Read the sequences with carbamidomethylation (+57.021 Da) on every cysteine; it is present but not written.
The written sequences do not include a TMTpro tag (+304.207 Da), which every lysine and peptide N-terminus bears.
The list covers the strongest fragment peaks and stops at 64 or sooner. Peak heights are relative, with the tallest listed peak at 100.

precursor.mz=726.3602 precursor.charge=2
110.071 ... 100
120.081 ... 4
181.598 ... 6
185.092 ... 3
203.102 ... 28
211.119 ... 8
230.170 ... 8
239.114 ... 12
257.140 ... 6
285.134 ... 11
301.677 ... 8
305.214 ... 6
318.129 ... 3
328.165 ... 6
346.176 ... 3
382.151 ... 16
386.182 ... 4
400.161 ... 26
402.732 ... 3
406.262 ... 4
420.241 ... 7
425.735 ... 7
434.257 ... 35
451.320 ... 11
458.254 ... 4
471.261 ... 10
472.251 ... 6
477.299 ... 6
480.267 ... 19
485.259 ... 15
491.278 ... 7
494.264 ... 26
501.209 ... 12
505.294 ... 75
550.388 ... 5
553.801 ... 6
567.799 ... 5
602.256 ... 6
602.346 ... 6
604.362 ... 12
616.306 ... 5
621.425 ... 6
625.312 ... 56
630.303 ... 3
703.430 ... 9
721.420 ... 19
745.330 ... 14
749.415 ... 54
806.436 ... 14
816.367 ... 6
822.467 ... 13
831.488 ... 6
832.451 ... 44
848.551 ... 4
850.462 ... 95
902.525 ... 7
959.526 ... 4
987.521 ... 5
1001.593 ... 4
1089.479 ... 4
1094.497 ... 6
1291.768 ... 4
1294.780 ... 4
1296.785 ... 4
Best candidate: EAPFTHFDPS
Match confidence: confident, 99%
Close rivals: n/a
Chemical formula: C61[13C]7H95N13[15N]2O20 | Mass error: +0.4 ppm | Share of listed intensity explained: 77% | Bonds covered: 8 of 9 | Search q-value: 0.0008 | Protein: Carbonic anhydrase 3 (Ca3, P16015) | Species: Mus musculus | Precursor neutral mass: 1450.706 Da | Termini: one end was not made by the enzyme | Residues the ladder does not order: P9-S10
Ion assignments: 110.071 = imm(H) | 120.081 = imm(F) | 185.092 = y2-H2O | 203.102 = y2 | 211.119 = int(TH-CO) | 239.114 = int(TH) | 257.140 = int(HF-CO) | 285.134 = int(HF) | 305.214 = intact tag | 318.129 = y3 | 328.165 = int(PFT-H2O) | 346.176 = int(PFT) | 386.182 = int(FTH) | 400.161 = int(HFD) | 406.262 = a1 | 434.257 = b1 | 477.299 = a2 | 485.259 = b6-H2O^2 | 494.264 = b6^2 | 501.209 = int(THFD) | 505.294 = b2 | 567.799 = b7^2 | 602.256 = y5 | 602.346 = b3 | 616.306 = b8-H2O^2 | 625.312 = b8^2 | 630.303 = int(PFTHF) | 721.420 = a4 | 745.330 = int(PFTHFD) | 749.415 = b4 | 822.467 = a5 | 832.451 = b5-H2O | 850.462 = b5 | 959.526 = a6 | 987.521 = b6

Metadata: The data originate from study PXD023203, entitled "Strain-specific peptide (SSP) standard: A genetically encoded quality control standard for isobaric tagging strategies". The sample was obtained from Mus musculus. Sample conditions: material: liver; mixed channels: liver from 8 mouse strains (129S1/SvImJ, A/J, C57BL/6J, CAST/EiJ, NOD/ShiLtJ, NZO/HlLtJ, PWK/PhJ, WSB/EiJ). Enzyme: trypsin. Acquisition: HCD on Orbitrap Eclipse.